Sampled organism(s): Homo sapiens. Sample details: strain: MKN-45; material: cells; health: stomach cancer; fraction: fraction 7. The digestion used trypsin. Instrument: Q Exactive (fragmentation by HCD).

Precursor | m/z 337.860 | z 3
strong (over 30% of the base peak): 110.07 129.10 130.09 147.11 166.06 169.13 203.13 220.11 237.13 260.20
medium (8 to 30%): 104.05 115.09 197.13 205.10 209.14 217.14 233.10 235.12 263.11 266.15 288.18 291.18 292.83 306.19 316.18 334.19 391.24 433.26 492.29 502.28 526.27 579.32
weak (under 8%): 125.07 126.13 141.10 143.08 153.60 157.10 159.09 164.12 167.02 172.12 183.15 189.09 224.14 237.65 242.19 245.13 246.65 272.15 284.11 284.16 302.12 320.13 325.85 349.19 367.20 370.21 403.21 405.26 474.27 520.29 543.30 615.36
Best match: VHPVSTMIK
Est. probability: 0.99
Mods: none | Formula: C45H78N12O12S | Calculated mass: 1010.5583 Da | Explained intensity: 68% | Bonds covered: 7 of 8 | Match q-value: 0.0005 | Taxon: Homo sapiens | Observed mass: 1010.558 Da | Residues whose order the peaks leave open: V1-H2
Peak assignments: y1 (147.11); y2 (260.20); y3 (391.24); y4 (492.29); y4^2 (246.65); y5 (579.32); b2 (237.13); b3 (334.19); b4 (433.26); b5 (520.29); y1-H2O (129.10); y1-NH3 (130.09); y2-H2O (242.19); y4-H2O (474.27); b3-H2O (316.18); b5-H2O (502.28); a2 (209.14); a3 (306.19); a4 (405.26); internal-PV-CO (169.13); internal-ST (189.09); internal-PV (197.13); internal-TM-CO (205.10); internal-MI-CO (217.14); internal-TM (233.10); internal-HP (235.12); internal-MI (245.13); internal-PVS-H2O (266.15); internal-PVS (284.16); internal-STM-H2O (302.12); internal-STM (320.13); M immonium (104.05); H immonium (110.07)